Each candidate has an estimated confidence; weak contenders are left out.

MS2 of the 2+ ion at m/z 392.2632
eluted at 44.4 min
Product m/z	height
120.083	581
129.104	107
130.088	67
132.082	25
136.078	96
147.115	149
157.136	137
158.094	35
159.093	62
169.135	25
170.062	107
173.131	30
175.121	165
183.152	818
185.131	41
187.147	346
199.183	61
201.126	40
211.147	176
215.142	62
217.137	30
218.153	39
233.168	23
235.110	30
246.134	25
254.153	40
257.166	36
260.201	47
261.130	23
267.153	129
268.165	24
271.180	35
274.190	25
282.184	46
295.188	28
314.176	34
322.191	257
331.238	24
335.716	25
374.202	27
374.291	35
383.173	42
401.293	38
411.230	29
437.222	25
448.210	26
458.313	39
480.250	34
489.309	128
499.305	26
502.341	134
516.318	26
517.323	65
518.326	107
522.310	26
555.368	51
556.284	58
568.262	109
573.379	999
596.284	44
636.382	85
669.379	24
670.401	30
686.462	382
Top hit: PIATLLR [almost certain, 98%]
Modifications: none
Formula: C36H66N10O9
Calculated monoisotopic mass: 782.5014 Da
Precursor mass error: +13.3 ppm
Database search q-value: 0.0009
Neutral mass: 782.512 Da
Labelled peaks:
mz,ion
157.136,internal-IA-CO
158.094,y(1)-NH3
175.121,y(1)
183.152,a(2)
185.131,internal-IA
187.147,internal-TL-CO
211.147,b(2)
215.142,internal-TL
271.180,y(2)-NH3
282.184,b(3)
401.293,y(3)
502.341,y(4)
555.368,y(5)-H2O
573.379,y(5)
686.462,y(6)

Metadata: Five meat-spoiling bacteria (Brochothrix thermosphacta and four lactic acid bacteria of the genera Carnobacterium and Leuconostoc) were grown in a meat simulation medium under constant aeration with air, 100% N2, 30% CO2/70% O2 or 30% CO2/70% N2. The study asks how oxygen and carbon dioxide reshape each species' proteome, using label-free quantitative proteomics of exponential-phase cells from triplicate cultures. Recorded for this sample: material: bacterial cells; medium: meat simulation medium; time: exponential growth phase. The digestion used trypsin. MS2 spectra: HCD, acquired on Q Exactive HF-X.